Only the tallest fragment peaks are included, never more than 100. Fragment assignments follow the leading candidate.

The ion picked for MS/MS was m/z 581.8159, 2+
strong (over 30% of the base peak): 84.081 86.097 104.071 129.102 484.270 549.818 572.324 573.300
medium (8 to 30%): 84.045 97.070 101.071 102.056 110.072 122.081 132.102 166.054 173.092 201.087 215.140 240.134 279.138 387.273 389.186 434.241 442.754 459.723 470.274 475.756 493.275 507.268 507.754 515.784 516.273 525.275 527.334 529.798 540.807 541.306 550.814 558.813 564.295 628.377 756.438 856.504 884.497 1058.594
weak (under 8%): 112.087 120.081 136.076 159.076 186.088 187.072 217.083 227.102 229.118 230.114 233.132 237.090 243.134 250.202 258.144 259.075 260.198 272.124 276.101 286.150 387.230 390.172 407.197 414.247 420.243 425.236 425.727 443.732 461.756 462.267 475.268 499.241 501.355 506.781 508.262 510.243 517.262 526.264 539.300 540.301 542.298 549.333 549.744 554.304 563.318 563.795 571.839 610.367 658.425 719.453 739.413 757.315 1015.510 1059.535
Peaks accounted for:
ion	m/z
immonium E-H2O	84.045
immonium K-NH3	84.081
immonium L/I	86.097
immonium Q	101.071
immonium E	102.056
immonium R-NH3	112.087
y1	132.102
y2-CH4SO	215.140
y2	279.138
b2	286.150
y3-H2O	389.186
y3-NH3	390.172
y3	407.197
b3	414.247
b7-NH3++	434.241
b7++	442.754
b8-H2O++	507.268
b8-NH3++	507.754
b8++	516.273
b4	527.334
precursor-CH4SO++	549.818
precursor-NH3++	573.300
b5-H2O	610.367
b5	628.377
b6-NH3	739.413
b6	756.438
a7	856.504
b7	884.497
Top hit: REKLTQQM[Oxidation]I
Probability: 0.99
Competing matches: none
Bonds covered: 7 of 8; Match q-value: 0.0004; Source protein: Rho-associated protein kinase 2 (ROCK2, O75116); Position in protein: 1074-1082; Residues whose order the peaks leave open: R1-E2

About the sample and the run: Species: Homo sapiens. The peptides were measured without protease digestion. Acquisition: HCD on Q Exactive.